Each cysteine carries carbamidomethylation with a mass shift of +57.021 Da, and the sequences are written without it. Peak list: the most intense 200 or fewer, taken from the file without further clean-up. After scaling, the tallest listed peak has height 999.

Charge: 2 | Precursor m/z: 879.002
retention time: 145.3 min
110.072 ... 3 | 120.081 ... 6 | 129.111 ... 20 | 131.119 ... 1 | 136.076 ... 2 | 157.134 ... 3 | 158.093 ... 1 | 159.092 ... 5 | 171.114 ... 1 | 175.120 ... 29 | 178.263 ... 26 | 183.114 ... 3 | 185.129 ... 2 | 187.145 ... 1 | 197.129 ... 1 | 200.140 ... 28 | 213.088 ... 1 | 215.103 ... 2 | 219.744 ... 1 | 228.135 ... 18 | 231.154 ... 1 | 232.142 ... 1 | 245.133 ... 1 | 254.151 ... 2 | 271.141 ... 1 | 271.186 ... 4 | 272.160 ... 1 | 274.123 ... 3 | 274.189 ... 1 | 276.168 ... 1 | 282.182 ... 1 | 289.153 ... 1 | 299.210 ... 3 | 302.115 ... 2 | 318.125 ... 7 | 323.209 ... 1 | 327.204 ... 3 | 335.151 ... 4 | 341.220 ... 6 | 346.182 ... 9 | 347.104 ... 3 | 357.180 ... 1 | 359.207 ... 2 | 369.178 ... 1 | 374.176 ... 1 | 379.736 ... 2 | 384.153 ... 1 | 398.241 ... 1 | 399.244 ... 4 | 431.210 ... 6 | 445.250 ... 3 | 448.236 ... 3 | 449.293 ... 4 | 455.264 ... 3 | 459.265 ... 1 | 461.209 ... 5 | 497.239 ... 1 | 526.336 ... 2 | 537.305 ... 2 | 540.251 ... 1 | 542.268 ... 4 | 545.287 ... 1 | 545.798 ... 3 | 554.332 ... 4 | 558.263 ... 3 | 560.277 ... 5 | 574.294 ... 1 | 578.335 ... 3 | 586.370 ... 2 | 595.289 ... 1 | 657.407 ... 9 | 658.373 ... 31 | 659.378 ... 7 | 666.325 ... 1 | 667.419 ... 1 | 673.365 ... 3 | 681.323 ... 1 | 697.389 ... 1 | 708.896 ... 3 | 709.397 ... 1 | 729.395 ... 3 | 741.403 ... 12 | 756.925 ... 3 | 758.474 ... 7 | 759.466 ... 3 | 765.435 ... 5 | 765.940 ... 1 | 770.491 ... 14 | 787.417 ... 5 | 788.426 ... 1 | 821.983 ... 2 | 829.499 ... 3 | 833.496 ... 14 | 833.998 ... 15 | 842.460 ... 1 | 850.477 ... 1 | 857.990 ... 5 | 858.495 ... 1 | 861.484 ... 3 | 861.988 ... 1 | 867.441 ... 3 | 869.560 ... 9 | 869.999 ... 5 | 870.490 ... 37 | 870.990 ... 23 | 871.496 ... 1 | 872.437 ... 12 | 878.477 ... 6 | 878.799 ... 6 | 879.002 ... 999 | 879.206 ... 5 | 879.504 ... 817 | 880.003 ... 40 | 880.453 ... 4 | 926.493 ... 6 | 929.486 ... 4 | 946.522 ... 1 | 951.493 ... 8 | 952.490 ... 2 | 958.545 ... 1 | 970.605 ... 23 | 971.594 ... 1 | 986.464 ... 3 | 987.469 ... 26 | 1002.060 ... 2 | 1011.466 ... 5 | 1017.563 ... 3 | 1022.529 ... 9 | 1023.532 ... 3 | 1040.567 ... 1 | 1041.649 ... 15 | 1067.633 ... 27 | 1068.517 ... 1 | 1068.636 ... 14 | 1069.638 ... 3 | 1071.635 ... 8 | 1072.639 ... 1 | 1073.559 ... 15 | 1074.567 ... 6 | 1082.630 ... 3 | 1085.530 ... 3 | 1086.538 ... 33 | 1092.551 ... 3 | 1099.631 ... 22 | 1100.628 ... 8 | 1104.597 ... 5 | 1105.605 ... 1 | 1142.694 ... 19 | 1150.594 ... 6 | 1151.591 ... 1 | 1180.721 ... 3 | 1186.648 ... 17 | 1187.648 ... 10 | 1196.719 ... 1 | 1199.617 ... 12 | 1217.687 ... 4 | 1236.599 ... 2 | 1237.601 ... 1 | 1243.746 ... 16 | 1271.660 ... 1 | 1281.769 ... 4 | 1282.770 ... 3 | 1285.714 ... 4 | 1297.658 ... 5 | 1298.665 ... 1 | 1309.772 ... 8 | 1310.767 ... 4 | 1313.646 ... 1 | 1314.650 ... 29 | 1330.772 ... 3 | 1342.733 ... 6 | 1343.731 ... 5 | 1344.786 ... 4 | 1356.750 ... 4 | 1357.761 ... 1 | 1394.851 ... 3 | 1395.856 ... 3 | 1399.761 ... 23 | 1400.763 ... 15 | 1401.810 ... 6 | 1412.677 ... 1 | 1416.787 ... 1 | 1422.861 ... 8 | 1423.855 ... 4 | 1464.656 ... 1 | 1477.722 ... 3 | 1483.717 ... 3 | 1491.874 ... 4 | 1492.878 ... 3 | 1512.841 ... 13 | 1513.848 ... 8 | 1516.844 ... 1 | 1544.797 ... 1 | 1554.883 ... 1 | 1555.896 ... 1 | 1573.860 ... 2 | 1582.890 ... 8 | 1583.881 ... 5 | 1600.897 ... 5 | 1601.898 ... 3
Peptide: NILGGVIFREPIICR, almost certain
Modified residues: only the fixed ones; Chemical formula: C79H133N23O20S; Theoretical neutral mass: 1755.9818 Da; Backbone bonds with an ion: 12 of 14; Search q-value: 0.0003; Residues the ladder does not order: F8-R9, P11-I12
Fragment annotation: 120.081 imm F, 158.093 y1-NH3, 175.120 y1, 200.140 a2, 228.135 b2, 318.125 y2-NH3, 323.209 b3-H2O, 327.204 int. LGGV, 335.151 y2, 341.220 b3, 398.241 b4, 431.210 y3-NH3, 448.236 y3, 455.264 b5, 526.336 a6, 537.305 b6-NH3, 545.798 y8^2, 554.332 b6, 658.373 y5, 659.378 y5 iso1, 667.419 b7, 708.896 y12^2, 709.397 y12^2 iso1, 756.925 y13-NH3^2, 765.435 y13^2, 765.940 y13^2 iso1, 787.417 y6, 788.426 y6 iso1, 821.983 y14^2, 869.999 p-H2O^2, 870.490 p-NH3^2, 870.990 p-NH3^2 iso1, 871.496 p-NH3^2 iso2, 879.002 p^2, 879.504 p^2 iso1, 880.003 p^2 iso2, 926.493 y7-NH3, 1071.635 a10, 1072.639 a10 iso1, 1073.559 y8-NH3, 1074.567 y8-NH3 iso1, 1099.631 b10, 1100.628 b10 iso1, 1186.648 y9-NH3, 1187.648 y9-NH3 iso1, 1281.769 a12, 1282.770 a12 iso1, 1285.714 y10-NH3, 1309.772 b12, 1310.767 b12 iso1, 1342.733 y11-NH3, 1343.731 y11-NH3 iso1, 1394.851 a13, 1395.856 a13 iso1, 1399.761 y12-NH3, 1400.763 y12-NH3 iso1, 1416.787 y12, 1422.861 b13, 1423.855 b13 iso1, 1512.841 y13-NH3, 1513.848 y13-NH3 iso1, 1554.883 a14, 1555.896 a14 iso1, 1582.890 b14, 1583.881 b14 iso1

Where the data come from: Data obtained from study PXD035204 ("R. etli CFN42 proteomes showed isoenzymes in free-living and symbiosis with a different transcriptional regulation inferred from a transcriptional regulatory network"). Sample organism: Rhizobium etli CFN 42. Conditions of this sample: strain: CFN42; material: bacteroids from root nodules; setting: symbiosis with Phaseolus vulgaris; time: 18 days post-inoculation. Protease: trypsin. The instrument in this experiment was LTQ; ions were fragmented by HCD.